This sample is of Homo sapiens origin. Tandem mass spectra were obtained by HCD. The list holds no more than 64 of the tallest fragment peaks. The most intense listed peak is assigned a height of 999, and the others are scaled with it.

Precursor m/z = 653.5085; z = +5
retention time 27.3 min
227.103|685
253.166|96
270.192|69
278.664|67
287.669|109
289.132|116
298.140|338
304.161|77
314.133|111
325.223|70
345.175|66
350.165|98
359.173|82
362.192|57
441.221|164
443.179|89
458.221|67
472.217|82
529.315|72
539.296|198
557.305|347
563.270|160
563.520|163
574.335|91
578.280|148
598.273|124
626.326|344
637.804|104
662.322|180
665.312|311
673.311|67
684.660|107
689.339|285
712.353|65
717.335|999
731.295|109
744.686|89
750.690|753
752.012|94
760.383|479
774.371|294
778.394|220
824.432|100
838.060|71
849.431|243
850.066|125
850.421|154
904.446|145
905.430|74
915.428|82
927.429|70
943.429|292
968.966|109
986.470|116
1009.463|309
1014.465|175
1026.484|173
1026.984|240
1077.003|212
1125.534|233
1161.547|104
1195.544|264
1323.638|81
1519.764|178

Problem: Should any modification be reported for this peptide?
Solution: Yes. The peptide carries the following: carbamidomethylation on C6, carbamidomethylation on C14 and carbamidomethylation on C20.

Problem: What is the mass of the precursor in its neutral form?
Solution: Take the m/z, subtract 1.00728, multiply what remains by 5, and you get 3262.506 Da.

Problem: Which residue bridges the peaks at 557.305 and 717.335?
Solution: The interval measures 160.030 and matches cysteine (C) with carbamidomethylation, residue mass 160.031.

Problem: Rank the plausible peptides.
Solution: LREGTC(+57.02)PEAPTDEC(+57.02)KPVKWC(+57.02)ALSHHER
Match probability: 0.99
Alternatives: none found

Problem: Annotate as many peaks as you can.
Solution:
717.335,b(6)
750.690,y(18)+++
227.103,internal PE
760.383,y(12)++
557.305,b(5)
298.140,internal PEA
665.312,y(5)
1009.463,y(8)
774.371,y(19)+++
943.429,b(8)
689.339,a(6)
1195.544,y(9)
849.431,y(7)
1026.984,y(16)++ M+1
1125.534,y(18)++
778.394,y(6)
1077.003,y(17)++
539.296,b(5)-H2O
662.322,y(10)++
1519.764,y(12)
1014.465,b(9)
1026.484,y(16)++
441.221,y(3)
578.280,y(4)
904.446,y(14)++
598.273,y(9)++
289.132,internal C(+57.02)K
986.470,a(9)
314.133,internal PTD
968.966,y(15)++
684.660,y(16)+++
824.432,y(13)++
350.165,b(6)-H2O++
253.166,b(2)-NH3
443.179,internal PTDE
472.217,b(8)++
359.173,b(6)++
1323.638,y(10)
304.161,y(2)
325.223,internal KPV
270.192,b(2)

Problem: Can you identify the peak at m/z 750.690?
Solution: The annotation at m/z 750.690 is y(18)+++, which stands for the last 18 residues (PTDECKPVKWCALSHHER), charge 3+.

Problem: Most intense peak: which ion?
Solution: Identity of m/z 717.335: b(6) - the first 6 residues (LREGTC), charge 1+.

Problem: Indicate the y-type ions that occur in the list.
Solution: y2, y3, y4, y5, y6, y7, y8, y9, y10, y12, y13, y14, y15, y16, y17, y18 and y19.

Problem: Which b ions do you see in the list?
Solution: b2, b5, b6, b8 and b9.